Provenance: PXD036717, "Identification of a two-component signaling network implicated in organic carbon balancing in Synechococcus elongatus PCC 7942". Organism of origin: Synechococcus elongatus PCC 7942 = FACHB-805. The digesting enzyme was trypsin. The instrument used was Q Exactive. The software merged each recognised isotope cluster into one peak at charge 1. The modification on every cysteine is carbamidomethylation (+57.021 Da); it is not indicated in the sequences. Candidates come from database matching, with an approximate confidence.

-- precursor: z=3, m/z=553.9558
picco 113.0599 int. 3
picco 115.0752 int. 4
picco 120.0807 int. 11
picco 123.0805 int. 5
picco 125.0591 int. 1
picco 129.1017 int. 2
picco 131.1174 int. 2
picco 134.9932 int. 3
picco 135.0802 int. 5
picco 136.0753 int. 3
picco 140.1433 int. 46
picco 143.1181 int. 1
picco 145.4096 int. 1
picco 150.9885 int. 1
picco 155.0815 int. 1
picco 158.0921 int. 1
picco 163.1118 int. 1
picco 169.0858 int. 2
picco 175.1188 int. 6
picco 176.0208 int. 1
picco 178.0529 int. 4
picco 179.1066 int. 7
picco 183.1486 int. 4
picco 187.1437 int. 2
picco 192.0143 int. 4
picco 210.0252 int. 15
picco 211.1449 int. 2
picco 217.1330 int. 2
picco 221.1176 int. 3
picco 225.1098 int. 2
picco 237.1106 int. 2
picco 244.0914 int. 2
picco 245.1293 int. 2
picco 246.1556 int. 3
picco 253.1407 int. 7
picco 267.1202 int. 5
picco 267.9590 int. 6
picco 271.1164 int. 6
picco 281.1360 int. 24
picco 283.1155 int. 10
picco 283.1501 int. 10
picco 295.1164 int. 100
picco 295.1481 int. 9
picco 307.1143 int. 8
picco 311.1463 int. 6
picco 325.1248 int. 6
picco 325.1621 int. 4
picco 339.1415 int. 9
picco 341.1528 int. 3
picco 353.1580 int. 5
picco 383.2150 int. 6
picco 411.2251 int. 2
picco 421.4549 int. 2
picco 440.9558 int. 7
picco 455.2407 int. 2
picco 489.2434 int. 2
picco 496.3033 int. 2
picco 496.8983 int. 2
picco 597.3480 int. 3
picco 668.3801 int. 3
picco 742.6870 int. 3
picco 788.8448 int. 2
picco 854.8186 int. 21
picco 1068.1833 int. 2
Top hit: FPIEAVSTM(+15.99)ATIAHR
Est. probability: 90%
Formula: C73H118N20O22S
Precursor error: +0.3 ppm
Share of listed intensity explained: 10%
Bonds covered: 6 of 14
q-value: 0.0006
Source protein: Pyruvate kinase (Synpcc7942_0098, Q31S39)
Measured neutral mass: 1658.846 Da
Labelled peaks:
  120.0807 immonium F
  158.0921 y1-NH3
  175.1188 y1
  217.1330 a2
  245.1293 b2
  295.1481 y2-NH3
  383.2150 y3
  496.3033 y4
  597.3480 y5
  668.3801 y6